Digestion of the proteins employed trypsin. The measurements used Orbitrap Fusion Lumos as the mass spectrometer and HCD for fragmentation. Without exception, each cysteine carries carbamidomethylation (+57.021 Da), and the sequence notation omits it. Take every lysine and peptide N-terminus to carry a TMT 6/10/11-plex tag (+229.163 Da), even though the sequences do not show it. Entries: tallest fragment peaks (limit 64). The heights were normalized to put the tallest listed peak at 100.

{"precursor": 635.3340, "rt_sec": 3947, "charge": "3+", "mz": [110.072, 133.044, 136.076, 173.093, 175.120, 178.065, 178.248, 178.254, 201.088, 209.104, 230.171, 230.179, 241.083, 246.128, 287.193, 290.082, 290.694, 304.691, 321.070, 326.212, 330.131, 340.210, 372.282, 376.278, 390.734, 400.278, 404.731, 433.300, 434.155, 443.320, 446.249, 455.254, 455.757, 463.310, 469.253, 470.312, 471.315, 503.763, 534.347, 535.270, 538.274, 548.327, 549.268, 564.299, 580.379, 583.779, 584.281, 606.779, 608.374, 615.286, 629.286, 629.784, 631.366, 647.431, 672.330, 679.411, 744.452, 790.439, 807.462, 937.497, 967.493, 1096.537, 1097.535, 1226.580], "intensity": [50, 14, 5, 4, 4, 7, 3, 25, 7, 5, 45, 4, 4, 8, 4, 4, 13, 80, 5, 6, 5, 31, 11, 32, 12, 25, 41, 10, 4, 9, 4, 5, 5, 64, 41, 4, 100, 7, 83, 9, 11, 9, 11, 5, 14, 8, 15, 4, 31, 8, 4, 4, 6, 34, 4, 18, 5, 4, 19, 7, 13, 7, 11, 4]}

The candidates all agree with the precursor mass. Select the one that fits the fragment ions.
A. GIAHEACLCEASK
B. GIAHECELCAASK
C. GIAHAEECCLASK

Best fit: C

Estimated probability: 0.99
Fragment annotation:
110.07: immonium H
133.04: immonium C(cam)
173.09: int(AE-CO)
201.09: int(AE)
209.10: int(AH)
230.17: cleaved tag
287.19: b1
290.08: int(EC)
304.69: b4++
321.07: int(CC)
330.13: int(AEE)
340.21: b5++
372.28: a2
376.28: y1
400.28: b2
404.73: b6++
434.16: int(CCL)
443.32: a3
463.31: y2
469.25: b7++
471.32: b3
534.35: y3
549.27: b8++
580.38: a4
608.37: b4
629.29: b9++
629.78: b9++ isotope
647.43: y4
679.41: b5
790.44: b6-H2O
807.46: y5
937.50: b7
967.49: y6
1096.54: y7
1097.54: b8